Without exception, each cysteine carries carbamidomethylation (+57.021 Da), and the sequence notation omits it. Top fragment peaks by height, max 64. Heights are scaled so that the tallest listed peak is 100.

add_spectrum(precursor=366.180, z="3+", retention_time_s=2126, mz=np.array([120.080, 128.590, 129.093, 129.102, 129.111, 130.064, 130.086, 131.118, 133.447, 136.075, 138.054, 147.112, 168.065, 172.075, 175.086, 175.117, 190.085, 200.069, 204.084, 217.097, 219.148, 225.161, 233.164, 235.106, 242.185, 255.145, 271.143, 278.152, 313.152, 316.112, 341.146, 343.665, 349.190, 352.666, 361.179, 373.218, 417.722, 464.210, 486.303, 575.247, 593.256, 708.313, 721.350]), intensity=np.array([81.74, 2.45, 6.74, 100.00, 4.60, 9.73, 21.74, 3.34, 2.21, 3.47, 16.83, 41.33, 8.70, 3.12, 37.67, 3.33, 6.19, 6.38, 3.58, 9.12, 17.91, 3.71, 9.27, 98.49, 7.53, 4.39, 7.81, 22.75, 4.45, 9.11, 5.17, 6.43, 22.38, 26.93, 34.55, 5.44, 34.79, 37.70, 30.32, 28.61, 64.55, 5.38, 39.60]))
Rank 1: N[Deamidated]FLKEDAMK
How sure: 0.99
Theoretical neutral mass: 1095.5270 Da; Bond coverage: 7 of 8; Protein's organism: Homo sapiens; Residues the ladder does not order: N1-F2
What each peak is: 129.102 -> y1-H2O | 235.106 -> a2 | 120.080 -> immonium F | 593.256 -> y5 | 147.112 -> y1 | 721.350 -> y6 | 464.210 -> y4 | 417.722 -> y7²⁺ | 361.179 -> y6²⁺ | 575.247 -> y5-H2O | 352.666 -> y6-NH3²⁺ | 278.152 -> y2 | 349.190 -> y3 | 130.086 -> y1-NH3 | 316.112 -> internal EDA | 242.185 -> internal LK

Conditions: Sample species: Homo sapiens. Enzyme: trypsin. Fragmented by HCD.